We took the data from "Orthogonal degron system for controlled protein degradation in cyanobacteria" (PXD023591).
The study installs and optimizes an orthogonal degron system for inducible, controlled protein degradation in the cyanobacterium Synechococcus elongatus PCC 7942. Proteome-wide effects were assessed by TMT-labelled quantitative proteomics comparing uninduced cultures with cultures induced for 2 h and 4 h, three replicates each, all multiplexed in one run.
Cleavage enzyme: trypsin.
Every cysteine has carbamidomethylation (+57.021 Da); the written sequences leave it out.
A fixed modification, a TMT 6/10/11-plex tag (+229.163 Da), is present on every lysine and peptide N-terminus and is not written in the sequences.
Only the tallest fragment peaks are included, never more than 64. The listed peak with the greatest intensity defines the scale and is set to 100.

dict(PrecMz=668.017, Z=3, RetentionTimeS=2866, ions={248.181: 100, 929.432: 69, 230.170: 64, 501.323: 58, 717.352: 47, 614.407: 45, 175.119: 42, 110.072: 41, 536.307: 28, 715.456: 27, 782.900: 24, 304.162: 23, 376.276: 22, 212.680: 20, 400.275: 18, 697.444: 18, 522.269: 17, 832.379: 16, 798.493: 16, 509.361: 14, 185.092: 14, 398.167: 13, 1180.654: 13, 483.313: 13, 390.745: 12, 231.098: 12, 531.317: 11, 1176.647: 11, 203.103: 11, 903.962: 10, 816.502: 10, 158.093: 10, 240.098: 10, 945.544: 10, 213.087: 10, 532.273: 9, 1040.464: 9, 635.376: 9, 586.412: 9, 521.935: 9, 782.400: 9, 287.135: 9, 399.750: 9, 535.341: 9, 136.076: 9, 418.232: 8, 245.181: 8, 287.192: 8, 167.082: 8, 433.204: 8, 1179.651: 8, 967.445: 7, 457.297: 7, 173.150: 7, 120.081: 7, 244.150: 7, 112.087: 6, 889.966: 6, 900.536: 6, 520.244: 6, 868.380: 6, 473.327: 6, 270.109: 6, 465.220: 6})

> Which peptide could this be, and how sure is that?
GLTLTTEQPDGQVEER (confident)

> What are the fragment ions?
929.432  y8
230.170  tag ion
501.323  b3
717.352  y6
614.407  b4
175.119  y1
715.456  b5
304.162  y2
400.275  b2
697.444  b5-H2O
832.379  y7
798.493  b6-H2O
185.092  int. PD-CO
398.167  int. QPDG
483.313  b3-H2O
231.098  int. TE
203.103  int. TT
816.502  b6
158.093  y1-NH3
945.544  b7
213.087  int. PD
532.273  y4
1040.464  y9-NH3
586.412  a4
287.135  y2-NH3
287.192  b1
433.204  y3
112.087  imm R-NH3
520.244  y9-H2O^2
473.327  a3
270.109  int. PDG
465.220  y8^2